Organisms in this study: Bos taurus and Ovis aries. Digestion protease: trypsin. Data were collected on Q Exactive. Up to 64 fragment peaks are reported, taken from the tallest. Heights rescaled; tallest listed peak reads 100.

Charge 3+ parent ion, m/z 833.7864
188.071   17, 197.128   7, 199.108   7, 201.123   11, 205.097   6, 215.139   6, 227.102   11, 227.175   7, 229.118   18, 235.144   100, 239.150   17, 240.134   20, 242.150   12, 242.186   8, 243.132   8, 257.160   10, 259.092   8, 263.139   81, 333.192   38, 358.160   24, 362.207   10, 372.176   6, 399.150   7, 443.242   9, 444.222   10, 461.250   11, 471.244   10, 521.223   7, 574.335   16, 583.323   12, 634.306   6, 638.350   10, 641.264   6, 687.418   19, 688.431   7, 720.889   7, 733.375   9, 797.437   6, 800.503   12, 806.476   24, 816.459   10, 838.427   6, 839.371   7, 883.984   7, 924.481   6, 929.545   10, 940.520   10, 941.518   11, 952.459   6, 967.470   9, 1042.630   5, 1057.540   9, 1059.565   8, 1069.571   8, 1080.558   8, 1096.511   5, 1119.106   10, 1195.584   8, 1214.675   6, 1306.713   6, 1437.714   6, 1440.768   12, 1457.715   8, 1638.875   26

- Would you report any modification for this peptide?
  Negative.

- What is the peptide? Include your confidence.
  VYVEELKPTPEGDLEILLQKW (very high, 99%)

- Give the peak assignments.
  199.108	int PT
201.123	int VE-CO
205.097	y1
215.139	int EL-CO
227.102	int PE
227.175	int IL
229.118	int VE
235.144	a2
242.150	int LQ
242.186	int LK
243.132	int EL
257.160	int QK
259.092	int EE
263.139	b2
333.192	y2
358.160	int VEE
362.207	b3
372.176	int EEL
399.150	int PEGD
443.242	y3-H2O
444.222	y3-NH3
461.250	y3
471.244	int VEEL
521.223	int YVEE
574.335	y4
687.418	y5
720.889	y12 2+
733.375	b6
800.503	y6
883.984	y15 2+
929.545	y7
940.520	y16 2+
1042.630	y8
1059.565	b9
1069.571	y18 2+
1119.106	y19 2+
1214.675	y10
1440.768	y12
1457.715	b13
1638.875	y14

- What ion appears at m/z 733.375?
  m/z 733.375 is assigned as b6, that is, the first 6 residues (VYVEEL), charge 1+.